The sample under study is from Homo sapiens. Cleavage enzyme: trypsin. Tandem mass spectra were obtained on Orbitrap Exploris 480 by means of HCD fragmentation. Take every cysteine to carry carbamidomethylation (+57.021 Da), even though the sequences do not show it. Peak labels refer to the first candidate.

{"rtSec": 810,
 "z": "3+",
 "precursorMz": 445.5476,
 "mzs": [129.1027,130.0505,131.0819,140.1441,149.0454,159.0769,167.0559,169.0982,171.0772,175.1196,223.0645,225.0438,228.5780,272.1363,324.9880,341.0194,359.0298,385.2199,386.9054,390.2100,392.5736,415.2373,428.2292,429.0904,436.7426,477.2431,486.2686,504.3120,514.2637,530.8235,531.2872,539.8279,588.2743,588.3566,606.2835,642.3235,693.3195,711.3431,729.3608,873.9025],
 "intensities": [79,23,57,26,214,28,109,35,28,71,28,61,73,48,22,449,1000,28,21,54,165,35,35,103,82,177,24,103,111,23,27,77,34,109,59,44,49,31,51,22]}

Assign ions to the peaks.
y1: 175.1196
b2: 272.1363
b3: 385.2199
y3: 390.2100
y4: 477.2431
a4: 486.2686
b4: 514.2637
y5-H2O: 588.2743
y5: 606.2835
b5: 642.3235
y6: 693.3195
b6-H2O: 711.3431
b6: 729.3608

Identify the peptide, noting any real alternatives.
1) DRLEQSESTNR, probability 99%

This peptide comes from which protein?
Outer dense fiber protein 2 (ODF2, Q5BJF6), residues 781 to 791.